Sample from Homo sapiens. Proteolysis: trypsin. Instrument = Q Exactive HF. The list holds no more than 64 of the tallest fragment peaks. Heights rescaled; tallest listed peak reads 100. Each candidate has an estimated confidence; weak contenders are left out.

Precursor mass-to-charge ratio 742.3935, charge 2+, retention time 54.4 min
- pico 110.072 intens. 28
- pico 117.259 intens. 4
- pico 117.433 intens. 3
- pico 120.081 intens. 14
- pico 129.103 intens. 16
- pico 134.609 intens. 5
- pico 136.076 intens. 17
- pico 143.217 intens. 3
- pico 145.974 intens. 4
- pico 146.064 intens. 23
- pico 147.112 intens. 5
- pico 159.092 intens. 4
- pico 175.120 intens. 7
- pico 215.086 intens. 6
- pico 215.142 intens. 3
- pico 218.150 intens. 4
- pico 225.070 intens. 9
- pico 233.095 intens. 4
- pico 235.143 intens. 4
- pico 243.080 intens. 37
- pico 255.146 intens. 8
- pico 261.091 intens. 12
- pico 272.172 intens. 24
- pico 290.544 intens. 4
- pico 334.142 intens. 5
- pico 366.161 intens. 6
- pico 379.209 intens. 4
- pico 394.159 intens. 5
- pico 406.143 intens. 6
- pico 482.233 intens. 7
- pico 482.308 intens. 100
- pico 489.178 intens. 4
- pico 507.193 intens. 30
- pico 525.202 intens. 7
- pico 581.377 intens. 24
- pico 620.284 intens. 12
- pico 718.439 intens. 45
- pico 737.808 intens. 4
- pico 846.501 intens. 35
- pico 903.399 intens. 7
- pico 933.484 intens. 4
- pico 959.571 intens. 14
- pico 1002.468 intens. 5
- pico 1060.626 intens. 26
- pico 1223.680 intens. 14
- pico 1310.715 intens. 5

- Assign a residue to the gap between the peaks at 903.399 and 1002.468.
  Observed 99.069, residue mass 99.068, matched to valine (V).

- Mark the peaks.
  175.120 y1 +R, 272.172 y2 +P, 482.308 y4 +PI, 581.377 y5 +V, 718.439 y6 +H, 846.501 y7 +Q, 959.571 y8 +L, 1060.626 y9 +T, 1223.680 y10 +Y, 1310.715 y11 +S, 261.091 b2 +[Acetyl]-MS, 525.202 b4 +YT, 903.399 b7 +LQH, 1002.468 b8 +V, 255.146 y2-NH3, 243.080 b2-H2O, 406.143 b3-H2O, 507.193 b4-H2O, 620.284 b5-H2O, 146.064 a1, 233.095 a2, 379.209 int LQH, 110.072 Imm-H, 136.076 Imm-Y

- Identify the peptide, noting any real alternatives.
  [Acetyl]-MSYTLQHVPIPR - 0.85

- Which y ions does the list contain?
  y1, y2, y4, y5, y6, y7, y8, y9, y10 and y11.

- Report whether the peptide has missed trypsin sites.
  No.